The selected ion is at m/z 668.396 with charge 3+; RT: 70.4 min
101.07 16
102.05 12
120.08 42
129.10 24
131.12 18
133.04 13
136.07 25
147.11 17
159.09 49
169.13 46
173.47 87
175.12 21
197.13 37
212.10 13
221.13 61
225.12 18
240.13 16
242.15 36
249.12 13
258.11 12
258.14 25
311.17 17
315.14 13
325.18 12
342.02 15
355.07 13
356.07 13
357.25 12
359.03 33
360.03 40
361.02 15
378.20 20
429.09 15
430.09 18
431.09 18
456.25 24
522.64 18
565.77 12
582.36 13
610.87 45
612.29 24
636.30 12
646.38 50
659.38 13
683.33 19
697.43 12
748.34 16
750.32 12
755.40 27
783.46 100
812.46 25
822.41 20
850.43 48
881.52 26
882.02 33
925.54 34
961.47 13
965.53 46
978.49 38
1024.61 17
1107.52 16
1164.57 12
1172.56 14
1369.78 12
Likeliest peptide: IQPVPVQNYLLRPGAPLK
Match probability: 0.90
Modifications: none
Molecular formula: C94H155N25O23
Calculated mass: 2002.1728 Da
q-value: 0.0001
Precursor neutral mass: 2002.166 Da
Residues whose order the peaks leave open: I1-Q2, P3-V4, P5-V6, Q7-R12, P13-A15, P16-L17
Identified fragments: 101.07 is imm. Q, 129.10 is y1-H2O, 136.07 is imm. Y, 147.11 is y1, 225.12 is b2-NH3, 242.15 is b2, 357.25 is y3, 582.36 is y6, 783.46 is y14++, 881.52 is y16++, 882.02 is y16++ isotope, 1369.78 is y12

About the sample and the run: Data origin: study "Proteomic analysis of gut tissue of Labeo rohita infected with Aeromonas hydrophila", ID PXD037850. Sample species: Labeo rohita. Experimental condition: material: intestine tissue; treatment: vehicle (PBS injection); time: 48 hours post infection. Digestion: trypsin. These are HCD spectra acquired on Orbitrap Fusion.